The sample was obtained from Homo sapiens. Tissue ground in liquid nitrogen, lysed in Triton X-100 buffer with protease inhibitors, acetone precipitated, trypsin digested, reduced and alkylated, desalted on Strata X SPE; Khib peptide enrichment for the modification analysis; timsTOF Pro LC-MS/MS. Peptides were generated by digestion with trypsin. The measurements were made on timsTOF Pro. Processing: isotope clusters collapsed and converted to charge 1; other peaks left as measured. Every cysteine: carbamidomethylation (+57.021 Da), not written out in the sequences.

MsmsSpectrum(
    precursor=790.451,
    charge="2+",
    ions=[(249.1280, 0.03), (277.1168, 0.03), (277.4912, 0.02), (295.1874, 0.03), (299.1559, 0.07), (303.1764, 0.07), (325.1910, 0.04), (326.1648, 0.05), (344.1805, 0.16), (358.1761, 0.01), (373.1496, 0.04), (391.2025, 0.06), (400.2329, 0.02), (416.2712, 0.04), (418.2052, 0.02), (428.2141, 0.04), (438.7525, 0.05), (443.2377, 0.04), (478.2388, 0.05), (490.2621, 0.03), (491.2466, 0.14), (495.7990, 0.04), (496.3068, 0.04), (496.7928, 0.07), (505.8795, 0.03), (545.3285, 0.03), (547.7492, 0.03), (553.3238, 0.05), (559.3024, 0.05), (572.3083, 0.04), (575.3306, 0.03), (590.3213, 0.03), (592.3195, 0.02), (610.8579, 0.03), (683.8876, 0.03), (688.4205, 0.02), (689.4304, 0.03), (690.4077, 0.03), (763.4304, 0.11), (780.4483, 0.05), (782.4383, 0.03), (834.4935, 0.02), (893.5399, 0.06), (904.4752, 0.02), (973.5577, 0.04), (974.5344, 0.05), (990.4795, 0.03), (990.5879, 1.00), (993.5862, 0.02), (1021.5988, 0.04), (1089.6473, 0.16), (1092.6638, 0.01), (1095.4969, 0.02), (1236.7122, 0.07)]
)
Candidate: TLEFVPINLHLQR [0.99]
Mods: none
Chemical formula: C73H118N20O19
Share of listed intensity explained: 66%
Protein match: Inositol polyphosphate 4-phosphatase type II (INPP4B, O15327)
Taxon: Homo sapiens
Measured neutral mass: 1578.887 Da
Matched peaks: y2 (303.1764), y4 (553.3238), y6 (780.4483), y7 (893.5399), y8 (990.5879), y8++ (495.7990), y9 (1089.6473), y9++ (545.3285), y10 (1236.7122), b3 (344.1805), b4 (491.2466), b5 (590.3213), y6-NH3 (763.4304), y7-NH3++ (438.7525), y8-NH3 (973.5577), b3-H2O (326.1648), b5-H2O (572.3083), b7-H2O (782.4383), int. EF (277.1168), int. PINLH (575.3306)